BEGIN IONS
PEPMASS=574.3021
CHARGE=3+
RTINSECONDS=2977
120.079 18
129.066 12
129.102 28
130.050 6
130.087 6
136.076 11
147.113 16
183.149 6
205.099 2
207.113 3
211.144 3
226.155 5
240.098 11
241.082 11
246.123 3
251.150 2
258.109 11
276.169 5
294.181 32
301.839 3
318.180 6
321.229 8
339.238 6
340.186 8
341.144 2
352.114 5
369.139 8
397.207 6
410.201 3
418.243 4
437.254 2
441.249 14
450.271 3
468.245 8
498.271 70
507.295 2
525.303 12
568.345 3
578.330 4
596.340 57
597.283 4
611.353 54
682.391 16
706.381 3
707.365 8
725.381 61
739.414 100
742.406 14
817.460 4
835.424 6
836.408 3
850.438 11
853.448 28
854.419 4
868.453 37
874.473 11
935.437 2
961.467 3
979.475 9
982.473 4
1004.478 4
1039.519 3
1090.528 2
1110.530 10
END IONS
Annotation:
ion	m/z
y1	147.113
y2	294.181
y3	441.249
y4	498.271
y5	611.353
y6	682.391
y7	739.414
y8	868.453
b2	226.155
b3	339.238
b5	525.303
b6	596.340
b7	725.381
b8	853.448
y1-H2O	129.102
y1-NH3	130.087
y2-H2O	276.169
y8-H2O	850.438
b3-H2O	321.229
b4-H2O	450.271
b5-H2O	507.295
b6-H2O	578.330
b7-H2O	707.365
b8-H2O	835.424
b8-NH3	836.408
a6	568.345
int GA	129.066
int PL-CO	183.149
int GF	205.099
int PL	211.144
int EQ-H2O	240.098
int EQ	258.109
int LGF	318.180
int PLE	340.186
int PLEG	397.207
int PLEGA	468.245
int PLEGAE	597.283
F immonium	120.079
Sequence: KPLEGAEQEGALGFFK
Estimated confidence: confident
Not ruled out: none close
Modified residues: none
Chemical formula: C79H121N19O24
Intensity explained: 83%
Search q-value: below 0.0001
From protein: Vacuolar protein sorting-associated protein (SMACR_09548, A0A8S8ZY54)
Protein positions: 2954-2969
Species: Sordaria macrospora
Observed mass: 1719.884 Da
Residues the ladder does not order: K1-P2, E4-G5

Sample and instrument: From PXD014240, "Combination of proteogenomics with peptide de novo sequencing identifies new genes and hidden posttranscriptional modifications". The origin of the sample is Sordaria macrospora. Sample details: strain: R19027 (wild type); genotype: wild type; genome: PRJNA391581; material: mycelium; time: 7 days; medium: BMM liquid medium; method: trypsin digestion, pH 8. Proteins were cut into peptides with trypsin.